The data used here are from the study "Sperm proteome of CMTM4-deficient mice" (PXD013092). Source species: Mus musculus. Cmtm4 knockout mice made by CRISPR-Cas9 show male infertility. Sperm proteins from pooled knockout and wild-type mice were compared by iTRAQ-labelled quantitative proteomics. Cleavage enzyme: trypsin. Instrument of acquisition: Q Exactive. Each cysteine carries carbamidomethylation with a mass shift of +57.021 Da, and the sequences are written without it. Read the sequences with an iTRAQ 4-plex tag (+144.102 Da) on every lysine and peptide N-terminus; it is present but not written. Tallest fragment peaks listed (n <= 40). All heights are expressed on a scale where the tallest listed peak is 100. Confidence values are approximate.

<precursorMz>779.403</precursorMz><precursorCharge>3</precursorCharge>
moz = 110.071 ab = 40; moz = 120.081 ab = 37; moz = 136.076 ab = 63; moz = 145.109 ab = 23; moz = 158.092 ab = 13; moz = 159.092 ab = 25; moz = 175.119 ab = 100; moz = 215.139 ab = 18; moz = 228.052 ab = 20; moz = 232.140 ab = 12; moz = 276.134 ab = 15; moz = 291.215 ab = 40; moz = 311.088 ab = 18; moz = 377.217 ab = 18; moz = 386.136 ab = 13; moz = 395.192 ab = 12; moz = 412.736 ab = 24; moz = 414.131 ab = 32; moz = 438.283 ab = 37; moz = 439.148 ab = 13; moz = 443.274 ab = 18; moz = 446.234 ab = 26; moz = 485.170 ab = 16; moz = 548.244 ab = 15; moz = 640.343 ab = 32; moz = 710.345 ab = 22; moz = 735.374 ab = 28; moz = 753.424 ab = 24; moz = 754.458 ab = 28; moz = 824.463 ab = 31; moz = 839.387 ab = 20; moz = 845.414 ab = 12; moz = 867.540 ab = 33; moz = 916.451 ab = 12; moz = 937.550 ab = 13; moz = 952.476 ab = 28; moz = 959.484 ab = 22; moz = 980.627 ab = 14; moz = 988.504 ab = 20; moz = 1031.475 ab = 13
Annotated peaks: {"Y immonium": 136.076, "intact tag": 145.109, "y1-NH3+": 158.092, "y1+": 175.119, "int. PPEA": 395.192, "y4+": 446.234, "b5+": 640.343, "y6+": 710.345, "b6+": 753.424, "b7+": 824.463, "y7+": 839.387, "b8+": 937.550, "y8+": 952.476, "y18-H2O++": 988.504}
First choice: TPPEAIALCSSLLEYTPSSR
Posterior probability: 0.90
Mods: only the fixed ones; Intensity explained: 43%; Backbone bonds with an ion: 9 of 19; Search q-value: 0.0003; Taxon: Mus musculus; Measured neutral mass: 2335.187 Da